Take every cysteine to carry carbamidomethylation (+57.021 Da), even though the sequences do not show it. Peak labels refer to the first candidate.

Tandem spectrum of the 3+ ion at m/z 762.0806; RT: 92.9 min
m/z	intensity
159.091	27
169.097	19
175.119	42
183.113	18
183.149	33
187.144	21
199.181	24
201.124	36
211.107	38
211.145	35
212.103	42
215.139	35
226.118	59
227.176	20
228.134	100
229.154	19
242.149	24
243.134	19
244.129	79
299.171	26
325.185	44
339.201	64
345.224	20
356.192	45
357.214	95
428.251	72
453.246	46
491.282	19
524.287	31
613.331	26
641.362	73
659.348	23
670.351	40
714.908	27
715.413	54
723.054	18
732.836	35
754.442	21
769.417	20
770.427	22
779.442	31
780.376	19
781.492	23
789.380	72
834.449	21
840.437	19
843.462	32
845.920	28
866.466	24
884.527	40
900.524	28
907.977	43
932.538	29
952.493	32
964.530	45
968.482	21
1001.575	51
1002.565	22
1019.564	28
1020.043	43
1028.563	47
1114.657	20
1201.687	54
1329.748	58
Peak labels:
211.107  b2-NH3
228.134  b2
299.171  int. LQG
345.224  y3
356.192  b3
428.251  int. VQSL
714.908  y13++
715.413  y13++ isotope
770.427  y14-NH3++
834.449  y15-H2O++
843.462  y15++
900.524  y8
907.977  y16++
964.530  y17++
1001.575  y9
1020.043  y18-NH3++
1028.563  y18++
1114.657  y10
1201.687  y11
1329.748  y12
Match: VQQLEEQVQSLTKELQGLRG via the M+1 peak [0.90]
PTMs: none
Elemental formula: C97H167N29O34
Monoisotopic mass: 2282.2230 Da
Share of listed intensity explained: 36%
Source protein: EMILIN-1 (EMILIN1, Q9Y6C2)
Location: 178-197
Protein's organism: Homo sapiens
Observed mass: 2283.220 Da (M+1 peak)
Order not fixed by the main ion series: V1-Q2, E6-Q7, K13-G17, L18-G20

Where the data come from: The sample under study is from Homo sapiens. Recorded for this sample: material: lung tissue; clinical group: adjacent non-malignant lung tissue; method: nanoLC-MS/MS, Q Exactive Plus, data-dependent, label-free. Method used for fragmentation: HCD.